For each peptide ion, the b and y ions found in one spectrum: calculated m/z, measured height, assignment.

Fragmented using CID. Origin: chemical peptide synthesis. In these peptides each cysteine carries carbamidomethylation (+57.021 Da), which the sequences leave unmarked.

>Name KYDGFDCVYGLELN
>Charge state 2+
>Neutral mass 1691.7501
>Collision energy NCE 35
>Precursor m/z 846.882
|| mz || INTENSITY || Annotation ||
|| 246.1448 || 5 || y2 ||
|| 292.1656 || 1 || b2 ||
|| 375.1874 || 11 || y3 ||
|| 407.1925 || 4 || b3 ||
|| 464.2140 || 2 || b4 ||
|| 488.2715 || 3 || y4 ||
|| 545.2930 || 15 || y5 ||
|| 603.2502 || 2 || b10++ ||
|| 611.2824 || 16 || b5 ||
|| 659.7922 || 11 || b11++ ||
|| 708.3563 || 52 || y6 ||
|| 724.3135 || 73 || b12++ ||
|| 726.3093 || 18 || b6 ||
|| 780.8556 || 100 || b13++ ||
|| 807.4247 || 8 || y7 ||
|| 886.3400 || 10 || b7 ||
|| 967.4553 || 10 || y8 ||
|| 985.4084 || 69 || b8 ||
|| 1082.4823 || 6 || y9 ||
|| 1148.4717 || 75 || b9 ||
|| 1205.4932 || 11 || b10 ||
|| 1229.5507 || 1 || y10 ||
|| 1286.5721 || 4 || y11 ||
|| 1318.5773 || 79 || b11 ||
|| 1401.5991 || 3 || y12 ||
|| 1447.6199 || 51 || b12 ||
|| 1560.7039 || 8 || b13 ||
END

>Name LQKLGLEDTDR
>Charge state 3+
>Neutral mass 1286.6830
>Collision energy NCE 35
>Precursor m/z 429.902
|| mz || INTENSITY || Annotation ||
|| 175.1190 || 12 || y1 ||
|| 185.6261 || 2 || b3++ ||
|| 242.1499 || 18 || b2 ||
|| 253.6139 || 1 || y4++ ||
|| 270.6788 || 2 || b5++ ||
|| 290.1459 || 4 || y2 ||
|| 318.1352 || 2 || y5++ ||
|| 327.2209 || 5 || b6++ ||
|| 370.2449 || 3 || b3 ||
|| 374.6772 || 5 || y6++ ||
|| 391.1936 || 19 || y3 ||
|| 403.1880 || 5 || y7++ ||
|| 449.2556 || 6 || b8++ ||
|| 459.7300 || 6 || y8++ ||
|| 483.3289 || 2 || b4 ||
|| 499.7795 || 3 || b9++ ||
|| 506.2205 || 33 || y4 ||
|| 523.7775 || 100 || y9++ ||
|| 540.3504 || 3 || b5 ||
|| 557.2930 || 12 || b10++ ||
|| 587.8068 || 42 || y10++ ||
|| 635.2631 || 14 || y5 ||
|| 653.4344 || 5 || b6 ||
|| 748.3472 || 1 || y6 ||
|| 805.3687 || 3 || y7 ||
|| 918.4527 || 4 || y8 ||
END

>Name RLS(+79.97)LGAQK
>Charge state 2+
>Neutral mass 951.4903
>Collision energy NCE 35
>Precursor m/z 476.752
|| mz || INTENSITY || Annotation ||
|| 147.1128 || 25 || y1 ||
|| 258.6606 || 32 || y5++ ||
|| 270.1924 || 73 || b2 ||
|| 275.1714 || 16 || y2 ||
|| 304.1518 || 2 || b5++ ||
|| 339.6704 || 100 || b6++ ||
|| 346.2085 || 19 || y3 ||
|| 398.7019 || 6 || y7++ ||
|| 403.2299 || 49 || y4 ||
|| 437.1908 || 97 || b3 ||
|| 516.3140 || 92 || y5 ||
|| 550.2749 || 12 || b4 ||
|| 607.2963 || 25 || b5 ||
|| 678.3334 || 41 || b6 ||
|| 683.3124 || 37 || y6 ||
|| 796.3964 || 6 || y7 ||
|| 806.3920 || 70 || b7 ||
END

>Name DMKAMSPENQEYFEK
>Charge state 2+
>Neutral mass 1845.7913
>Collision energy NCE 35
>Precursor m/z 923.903
|| mz || INTENSITY || Annotation ||
|| 375.1697 || 3 || b3 ||
|| 423.2238 || 7 || y3 ||
|| 446.2068 || 15 || b4 ||
|| 577.2473 || 18 || b5 ||
|| 586.2871 || 10 || y4 ||
|| 664.2793 || 24 || b6 ||
|| 715.3297 || 5 || y5 ||
|| 761.3320 || 1 || b7 ||
|| 800.8692 || 22 || y13++ ||
|| 843.3883 || 4 || y6 ||
|| 866.3895 || 100 || y14++ ||
|| 890.3746 || 4 || b8 ||
|| 957.4312 || 10 || y7 ||
|| 1004.4176 || 2 || b9 ||
|| 1086.4739 || 3 || y8 ||
|| 1132.4762 || 2 || b10 ||
|| 1183.5266 || 86 || y9 ||
|| 1261.5188 || 6 || b11 ||
|| 1270.5586 || 58 || y10 ||
|| 1401.5991 || 32 || y11 ||
|| 1424.5820 || 5 || b12 ||
|| 1472.6362 || 34 || y12 ||
|| 1571.6505 || 3 || b13 ||
|| 1700.6931 || 5 || b14 ||
END

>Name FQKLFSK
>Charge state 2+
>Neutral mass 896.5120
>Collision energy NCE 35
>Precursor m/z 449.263
|| mz || INTENSITY || Annotation ||
|| 147.1128 || 7 || y1 ||
|| 234.1448 || 11 || y2 ||
|| 247.6523 || 4 || y4++ ||
|| 259.1603 || 18 || b4++ ||
|| 276.1343 || 39 || b2 ||
|| 311.6998 || 2 || y5++ ||
|| 375.7291 || 9 || y6++ ||
|| 381.2133 || 18 || y3 ||
|| 404.2292 || 4 || b3 ||
|| 494.2973 || 29 || y4 ||
|| 517.3133 || 11 || b4 ||
|| 622.3923 || 100 || y5 ||
|| 664.3817 || 9 || b5 ||
|| 750.4509 || 10 || y6 ||
|| 751.4138 || 12 || b6 ||
END

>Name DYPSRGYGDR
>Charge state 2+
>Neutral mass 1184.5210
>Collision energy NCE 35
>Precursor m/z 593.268
|| mz || INTENSITY || Annotation ||
|| 175.1190 || 2 || y1 ||
|| 454.2227 || 4 || y8++ ||
|| 535.7543 || 100 || y9++ ||
|| 567.2521 || 2 || y5 ||
|| 896.3897 || 6 || b8 ||
|| 1011.4166 || 5 || b9 ||
END

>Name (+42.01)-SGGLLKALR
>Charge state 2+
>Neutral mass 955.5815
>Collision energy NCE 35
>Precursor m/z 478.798
|| mz || INTENSITY || Annotation ||
|| 175.1190 || 14 || y1 ||
|| 187.0713 || 8 || b2 ||
|| 244.0928 || 73 || b3 ||
|| 288.2030 || 10 || y2 ||
|| 300.7132 || 8 || y5++ ||
|| 357.1768 || 61 || b4 ||
|| 359.2401 || 56 || y3 ||
|| 385.7660 || 22 || y7++ ||
|| 414.2767 || 80 || y8++ ||
|| 470.2609 || 51 || b5 ||
|| 487.3351 || 82 || y4 ||
|| 600.4191 || 100 || y5 ||
|| 669.3930 || 8 || b7 ||
|| 713.5032 || 11 || y6 ||
|| 770.5247 || 4 || y7 ||
|| 782.4771 || 7 || b8 ||
|| 827.5461 || 8 || y8 ||
END

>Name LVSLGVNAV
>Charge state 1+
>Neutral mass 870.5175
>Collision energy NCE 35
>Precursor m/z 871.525
|| mz || INTENSITY || Annotation ||
|| 303.1663 || 3 || y3 ||
|| 402.2347 || 2 || y4 ||
|| 459.2562 || 10 || y5 ||
|| 470.2973 || 8 || b5 ||
|| 569.3657 || 30 || b6 ||
|| 572.3402 || 31 || y6 ||
|| 659.3723 || 59 || y7 ||
|| 683.4086 || 20 || b7 ||
|| 754.4457 || 100 || b8 ||
END